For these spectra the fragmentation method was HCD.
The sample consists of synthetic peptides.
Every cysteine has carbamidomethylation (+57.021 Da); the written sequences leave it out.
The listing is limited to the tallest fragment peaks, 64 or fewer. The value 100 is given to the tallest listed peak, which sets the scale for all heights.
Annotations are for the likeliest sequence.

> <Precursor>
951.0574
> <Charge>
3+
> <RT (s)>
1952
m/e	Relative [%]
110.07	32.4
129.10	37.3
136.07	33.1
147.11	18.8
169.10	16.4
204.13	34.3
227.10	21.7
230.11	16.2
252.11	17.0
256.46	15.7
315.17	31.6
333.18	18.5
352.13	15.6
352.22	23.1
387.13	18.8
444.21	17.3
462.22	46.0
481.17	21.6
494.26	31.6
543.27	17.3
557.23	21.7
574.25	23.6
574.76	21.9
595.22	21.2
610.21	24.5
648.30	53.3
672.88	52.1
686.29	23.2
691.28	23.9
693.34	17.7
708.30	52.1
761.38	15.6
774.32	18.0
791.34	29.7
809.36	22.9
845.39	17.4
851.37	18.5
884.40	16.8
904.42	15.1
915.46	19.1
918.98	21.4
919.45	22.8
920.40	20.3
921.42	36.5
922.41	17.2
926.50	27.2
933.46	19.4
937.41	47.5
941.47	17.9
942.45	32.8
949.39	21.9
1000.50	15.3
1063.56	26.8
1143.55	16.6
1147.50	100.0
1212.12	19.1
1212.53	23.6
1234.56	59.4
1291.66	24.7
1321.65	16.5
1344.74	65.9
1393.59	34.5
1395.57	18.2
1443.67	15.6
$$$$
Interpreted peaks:
* 110.07 = immonium H
* 129.10 = y1-H2O
* 147.11 = y1
* 204.13 = y2
* 227.10 = int(PE)
* 230.11 = int(TQ)
* 252.11 = b2
* 315.17 = y3-H2O
* 333.18 = y3
* 387.13 = int(PEC)
* 444.21 = y4-H2O
* 462.22 = y4
* 481.17 = b4
* 574.25 = y9++
* 595.22 = b5
* 648.30 = y5
* 686.29 = int(PECLW)
* 691.28 = b6-NH3
* 708.30 = b6
* 761.38 = y6
* 791.34 = b7-H2O
* 809.36 = b7
* 920.40 = b8-NH3
* 921.42 = y7
* 937.41 = b8
* 1147.50 = y9
* 1234.56 = y10
Sequence: NHDNNLTQSGSDSSCSPECLWEEGK
Conf.: 99%
Mods: only the fixed ones
Precursor mass error: +1.6 ppm
Intensity explained: 50%
Cleavages seen: 15 of 24
Measured neutral mass: 2850.150 Da
Residues whose order the peaks leave open: N1-H2, D3-N4, S9-C15, P17-E18